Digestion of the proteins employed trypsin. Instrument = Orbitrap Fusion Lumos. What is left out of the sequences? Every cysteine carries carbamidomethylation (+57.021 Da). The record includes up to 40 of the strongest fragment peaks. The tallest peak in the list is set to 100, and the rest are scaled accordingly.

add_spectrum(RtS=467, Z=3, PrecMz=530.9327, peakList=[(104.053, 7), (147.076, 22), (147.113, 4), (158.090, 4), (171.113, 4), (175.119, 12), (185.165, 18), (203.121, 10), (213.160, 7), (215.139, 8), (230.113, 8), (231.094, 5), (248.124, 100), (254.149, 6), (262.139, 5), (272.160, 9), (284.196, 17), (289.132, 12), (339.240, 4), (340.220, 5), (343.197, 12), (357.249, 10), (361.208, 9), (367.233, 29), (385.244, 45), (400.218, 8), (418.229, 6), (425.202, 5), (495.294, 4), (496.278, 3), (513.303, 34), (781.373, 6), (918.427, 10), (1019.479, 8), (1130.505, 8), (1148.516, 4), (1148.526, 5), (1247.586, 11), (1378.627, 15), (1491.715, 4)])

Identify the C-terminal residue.
It is lysine (K).

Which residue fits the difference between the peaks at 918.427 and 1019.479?
Spacing 101.052 -> threonine (T), residue mass 101.048.

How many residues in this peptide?
Number of residues: 13.

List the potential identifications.
- VLMVETHNEIYDK (99%)

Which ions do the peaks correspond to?
147.113 [y1]; 262.139 [y2]; 425.202 [y3]; 781.373 [y6]; 918.427 [y7]; 1019.479 [y8]; 1148.526 [y9]; 1247.586 [y10]; 1378.627 [y11]; 1491.715 [y12]; 213.160 [b2]; 1130.505 [y9-H2O]; 185.165 [a2]; 104.053 [immonium M]

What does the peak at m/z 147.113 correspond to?
m/z 147.113 = y1; the last residue (K), charge 1+.

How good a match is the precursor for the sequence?
By calculation the m/z is 530.9326, which means an error of +0.2 ppm.

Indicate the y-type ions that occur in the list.
y1, y2, y3, y6, y7, y8, y9, y10, y11 and y12.

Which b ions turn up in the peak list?
b2.